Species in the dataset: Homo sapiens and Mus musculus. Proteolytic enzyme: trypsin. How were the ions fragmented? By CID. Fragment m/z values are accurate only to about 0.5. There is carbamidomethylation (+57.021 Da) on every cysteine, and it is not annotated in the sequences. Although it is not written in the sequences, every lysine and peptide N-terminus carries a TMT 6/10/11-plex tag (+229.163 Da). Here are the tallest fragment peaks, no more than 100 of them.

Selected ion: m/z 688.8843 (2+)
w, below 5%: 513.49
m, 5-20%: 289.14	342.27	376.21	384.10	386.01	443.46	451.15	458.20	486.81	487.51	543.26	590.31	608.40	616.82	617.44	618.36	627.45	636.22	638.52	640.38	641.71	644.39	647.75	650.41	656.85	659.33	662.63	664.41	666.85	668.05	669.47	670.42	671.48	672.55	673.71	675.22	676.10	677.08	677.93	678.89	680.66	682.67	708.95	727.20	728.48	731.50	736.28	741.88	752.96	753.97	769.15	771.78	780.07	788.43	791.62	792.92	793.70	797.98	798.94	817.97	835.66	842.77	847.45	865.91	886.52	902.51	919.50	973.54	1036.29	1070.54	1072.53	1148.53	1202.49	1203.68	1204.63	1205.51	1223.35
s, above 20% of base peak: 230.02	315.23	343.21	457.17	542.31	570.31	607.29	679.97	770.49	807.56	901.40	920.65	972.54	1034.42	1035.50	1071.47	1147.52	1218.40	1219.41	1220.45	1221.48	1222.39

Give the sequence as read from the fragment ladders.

For precursor m/z 688.8843 and charge 2+: neutral mass 1375.754 Da.

y ladder, read from the C-terminal end, beginning with water plus a proton (19.018):
y 607.29: +588.27 = unidentified residues
y 736.28: +128.99 = E
y 807.56: +71.28 = A
y 920.65: +113.09 = L/I
y 1034.42: +113.77 = N
Taking the last y ion from MH+ leaves 342.34 = L/I with the terminal +229.16

b series, reading in from the N-terminus, initial value a proton (1.007):
b1 343.21: +342.20 = L/I with the terminal +229.16
b2 457.17: +113.96 = N
b3 570.31: +113.14 = L/I
b5 770.49: +200.18 = a mass that would fit A + E, or L/I + S, or T + V
b6 901.40: +130.91 = M
b7 972.54: +71.14 = A
b8 1071.47: +98.93 = V
b9 1202.49: +131.02 = M
Step from the last b ion to MH+ less water: 156.26 = R

Result: INIAEMAVMR, 1375.752 Da (calculated). Note that the steps do not separate L from I.

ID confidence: 0.99
Marked peaks: b5 = 770.49, y9 = 1034.42, b7 = 972.54, y5 = 607.29, y7 = 807.56, b8 = 1071.47, parent-H2O^2 = 679.97, b1 = 343.21, b2 = 457.17, b3 = 570.31, b6 = 901.40, y9+i = 1035.50, a3 = 542.31, a1 = 315.23, y8 = 920.65, b8+i = 1072.53, b9 = 1202.49, y2-NH3 = 289.14, y5+i = 608.40, b7+i = 973.54, y5-NH3 = 590.31, y6 = 736.28, b9+i = 1203.68